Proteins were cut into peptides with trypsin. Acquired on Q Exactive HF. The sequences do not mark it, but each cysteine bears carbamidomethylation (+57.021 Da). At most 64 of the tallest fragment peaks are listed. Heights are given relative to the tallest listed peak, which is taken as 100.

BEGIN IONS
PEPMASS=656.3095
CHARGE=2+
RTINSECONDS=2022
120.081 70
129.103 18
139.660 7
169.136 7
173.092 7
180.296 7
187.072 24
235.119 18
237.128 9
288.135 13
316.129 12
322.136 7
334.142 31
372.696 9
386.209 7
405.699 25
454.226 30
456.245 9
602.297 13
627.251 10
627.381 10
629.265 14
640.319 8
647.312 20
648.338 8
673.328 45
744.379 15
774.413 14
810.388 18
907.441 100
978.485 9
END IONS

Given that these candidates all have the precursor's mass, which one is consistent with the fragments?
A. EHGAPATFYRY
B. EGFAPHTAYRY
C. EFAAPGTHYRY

Option: B; peptide: EGFAPHTAYRY. Ion types: b and y; matched: 0 for A, 8 for B and 0 for C.

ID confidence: 0.99
Matched peaks: 120.081: imm(F), 173.092: internal TA, 187.072: b2, 235.119: internal PH, 316.129: b3-H2O, 334.142: b3, 405.699: y6++, 454.226: y7++, 647.312: parent-H2O++, 673.328: y5, 810.388: y6, 907.441: y7, 978.485: y8